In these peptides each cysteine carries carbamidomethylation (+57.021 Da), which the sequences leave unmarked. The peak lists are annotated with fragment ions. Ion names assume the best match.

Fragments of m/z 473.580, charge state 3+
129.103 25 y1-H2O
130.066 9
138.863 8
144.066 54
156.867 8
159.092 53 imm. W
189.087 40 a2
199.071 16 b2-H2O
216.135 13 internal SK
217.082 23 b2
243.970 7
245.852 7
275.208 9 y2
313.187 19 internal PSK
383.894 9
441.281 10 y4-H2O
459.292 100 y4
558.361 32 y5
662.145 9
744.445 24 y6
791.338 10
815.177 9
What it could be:
#1 DTGSSNLWVPSKK (confidence 0.90)
PTMs: none | Calculated mass: 1417.7201 Da | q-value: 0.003 | Protein: Lysosomal aspartic protease (LOC113500335, A0A7E5W890) | Organism: Trichoplusia ni | Measured neutral mass: 1417.718 Da | Cleavage: one end was not made by the enzyme | Residues the ladder does not order: D1-T2, G3-L7, P10-S11

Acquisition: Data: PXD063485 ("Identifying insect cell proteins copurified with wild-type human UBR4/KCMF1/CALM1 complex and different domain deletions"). Sample: Trichoplusia ni. Sample conditions: strain: High Five cells; material: purified recombinant human UBR4/KCMF1/CALM1 complex with copurified insect proteins; extract: HisTrap affinity and size-exclusion purification. Proteins were subjected to digestion with Asp-N. Data were collected with HCD fragmentation on Orbitrap Exploris 480.